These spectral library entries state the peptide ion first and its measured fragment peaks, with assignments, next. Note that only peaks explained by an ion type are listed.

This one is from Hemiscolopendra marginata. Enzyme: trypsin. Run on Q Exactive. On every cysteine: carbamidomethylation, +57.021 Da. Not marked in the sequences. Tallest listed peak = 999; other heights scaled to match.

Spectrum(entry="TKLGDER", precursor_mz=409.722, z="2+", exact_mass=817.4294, mz=np.array([74.061, 84.045, 84.081, 86.097, 175.119, 212.139, 230.150, 343.233, 476.209, 589.297]), intensity=np.array([312, 524, 978, 129, 389, 142, 399, 133, 474, 999]), assignment=["a1", "imm(E-18)", "imm(K-17)", "imm(L/I)", "y1", "b2-18", "b2", "b3", "y4", "y5"])
Confidence: highly likely, 95%